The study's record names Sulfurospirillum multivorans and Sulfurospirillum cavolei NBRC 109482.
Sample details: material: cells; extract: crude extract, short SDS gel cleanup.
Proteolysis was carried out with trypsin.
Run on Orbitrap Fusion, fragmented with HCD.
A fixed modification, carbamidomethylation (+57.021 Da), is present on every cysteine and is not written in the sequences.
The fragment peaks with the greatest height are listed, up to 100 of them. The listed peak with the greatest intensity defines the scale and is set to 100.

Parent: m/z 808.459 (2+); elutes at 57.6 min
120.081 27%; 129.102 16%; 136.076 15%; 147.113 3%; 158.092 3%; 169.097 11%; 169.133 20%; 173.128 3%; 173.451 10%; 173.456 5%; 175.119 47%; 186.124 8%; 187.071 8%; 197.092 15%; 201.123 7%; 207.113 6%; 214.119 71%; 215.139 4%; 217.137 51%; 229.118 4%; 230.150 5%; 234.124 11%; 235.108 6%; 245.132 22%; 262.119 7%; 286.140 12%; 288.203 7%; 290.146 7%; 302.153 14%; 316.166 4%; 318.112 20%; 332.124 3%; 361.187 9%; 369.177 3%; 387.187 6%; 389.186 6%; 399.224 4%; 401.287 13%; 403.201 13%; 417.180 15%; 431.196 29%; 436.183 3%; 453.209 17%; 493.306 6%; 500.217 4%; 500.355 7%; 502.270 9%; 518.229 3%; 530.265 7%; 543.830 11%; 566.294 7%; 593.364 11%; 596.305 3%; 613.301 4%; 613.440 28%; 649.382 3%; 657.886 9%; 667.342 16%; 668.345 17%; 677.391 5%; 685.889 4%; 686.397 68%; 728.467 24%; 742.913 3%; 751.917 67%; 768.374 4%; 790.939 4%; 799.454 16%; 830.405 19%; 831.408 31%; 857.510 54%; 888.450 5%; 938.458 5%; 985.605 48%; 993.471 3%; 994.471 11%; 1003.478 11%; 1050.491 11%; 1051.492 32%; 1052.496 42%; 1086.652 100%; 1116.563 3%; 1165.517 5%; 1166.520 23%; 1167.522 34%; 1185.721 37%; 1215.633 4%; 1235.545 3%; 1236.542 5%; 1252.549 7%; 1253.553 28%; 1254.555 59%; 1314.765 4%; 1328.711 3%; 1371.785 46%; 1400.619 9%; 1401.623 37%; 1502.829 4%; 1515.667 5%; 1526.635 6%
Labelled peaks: y1 175.119, y2 288.203, y3 401.287, y4 500.355, y5 613.440, y6 728.467, y7 857.510, y8 985.605, y8 2+ 493.306, y9 1086.652, y9 2+ 543.830, y10 1185.721, y10 2+ 593.364, y11 1314.765, y11 2+ 657.886, y12 1371.785, y12 2+ 686.397, y13 1502.829, y13 2+ 751.917, b2 245.132, b3 302.153, b4 431.196, b5 530.265, b8 888.450, b9 1003.478, b10 1116.563, b11 1215.633, b12 1328.711, y1-NH3 158.092, y12-H2O 2+ 677.391, y13-H2O 2+ 742.913, b6-H2O 613.301, a2 217.137, a4 403.201, a5 502.270, prec-H2O 2+ 799.454, internal VT-CO 173.128, internal GE 187.071, internal VT 201.123, internal EV 229.118, internal TK 230.150, internal GEV 286.140, internal MGE 318.112, internal GEVT 387.187, internal MGEV 417.180
Top hit: IMGEVTKEDLVLLR - high, 99%
Modifications: none | Theoretical neutral mass: 1614.9015 Da | Share of listed intensity explained: 54% | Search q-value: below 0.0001 | Species: Sulfurospirillum multivorans | Measured neutral mass: 1614.903 Da | Order not shown by the fragments: none
Another precursor seems to contribute: VNFSDGYYTIYDR, charge 2, m/z 806.87; its peaks: b2 214.119, y2 290.146, b3 361.187, y3 453.209, y4 566.294, y5 667.342, y6 830.405, y7 993.471, y8 1050.491, y9 1165.517, y10 1252.549